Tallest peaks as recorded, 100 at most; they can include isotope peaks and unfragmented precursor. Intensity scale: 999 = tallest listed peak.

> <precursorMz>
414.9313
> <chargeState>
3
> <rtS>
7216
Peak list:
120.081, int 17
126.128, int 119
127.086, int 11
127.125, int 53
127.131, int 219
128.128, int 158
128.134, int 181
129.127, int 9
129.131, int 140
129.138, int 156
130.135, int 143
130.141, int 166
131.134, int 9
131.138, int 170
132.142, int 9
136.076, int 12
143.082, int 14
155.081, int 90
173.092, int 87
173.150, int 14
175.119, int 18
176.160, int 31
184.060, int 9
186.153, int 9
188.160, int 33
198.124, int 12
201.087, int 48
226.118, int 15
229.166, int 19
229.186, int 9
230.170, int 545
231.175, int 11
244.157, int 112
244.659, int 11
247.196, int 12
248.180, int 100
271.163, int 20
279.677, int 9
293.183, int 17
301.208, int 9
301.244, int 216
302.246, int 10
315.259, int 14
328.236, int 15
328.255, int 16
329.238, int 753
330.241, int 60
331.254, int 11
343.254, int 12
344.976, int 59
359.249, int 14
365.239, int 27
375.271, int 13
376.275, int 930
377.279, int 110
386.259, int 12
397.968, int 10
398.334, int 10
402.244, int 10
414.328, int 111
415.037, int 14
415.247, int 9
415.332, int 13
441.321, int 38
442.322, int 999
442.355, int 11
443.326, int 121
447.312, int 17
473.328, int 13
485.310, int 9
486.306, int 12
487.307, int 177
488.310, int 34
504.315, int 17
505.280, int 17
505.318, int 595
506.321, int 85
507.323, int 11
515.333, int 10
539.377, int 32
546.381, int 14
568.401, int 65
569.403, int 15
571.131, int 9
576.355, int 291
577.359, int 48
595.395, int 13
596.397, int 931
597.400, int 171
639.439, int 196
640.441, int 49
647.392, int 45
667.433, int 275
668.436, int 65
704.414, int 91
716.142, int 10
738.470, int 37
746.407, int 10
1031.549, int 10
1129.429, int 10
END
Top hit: [+229.1629]-VIPGAAEK[+229.1629]
Conf.: almost certain
Modified residues: a TMT 6/10/11-plex tag on the N-terminus and a TMT 6/10/11-plex tag on K8; Explained intensity: 91%; Cleavages seen: 7 of 7; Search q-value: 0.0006; Observed mass: 1241.772 Da; Order not fixed by the main ion series: none
Fragment annotation:
b2: 442.32
b4: 596.40
y1: 376.28
b1: 329.24
y2: 505.32
whole tag: 230.17
y3: 576.36
b5: 667.43
reporter ion: 127.13
a1: 301.24
a5: 639.44
reporter ion: 128.13
y2-H2O: 487.31
b4 M+1: 597.40
reporter ion: 131.14
reporter ion: 130.14
reporter ion: 128.13
reporter ion: 129.14
reporter ion: 130.14
reporter ion: 129.13
b2 M+1: 443.33
reporter ion: 126.13
y2-H2O^2: 244.16
y1 M+1: 377.28
y5: 704.41
internal PG: 155.08
internal AE-CO: 173.09
y2 M+1: 506.32
b5 M+1: 668.44
a4: 568.40
b1 M+1: 330.24
reporter ion: 127.13
a5 M+1: 640.44
y3 M+1: 577.36
internal AE: 201.09
y4: 647.39
b6: 738.47
y2-H2O M+1: 488.31
b3: 539.38
internal PGA: 226.12
a4 M+1: 569.40
internal AA: 143.08
y1-NH3: 359.25
whole tag M+1: 231.18
internal PG-CO: 127.09
y2 M+2: 507.32
y2-H2O^2 M+1: 244.66
a1 M+1: 302.25
reporter ion: 131.13
reporter ion M+1: 132.14
y3-H2O^2: 279.68
reporter ion: 129.13

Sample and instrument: Taxonomy: Homo sapiens. Sample conditions: material: lung tissue; clinical group: never-smoker lung adenocarcinoma without EGFR or ALK alteration; extract: tryptic peptides, high-pH reversed-phase fraction, global proteome; fraction: 9. The peptides result from digestion with trypsin. Data were collected with HCD fragmentation on Q Exactive.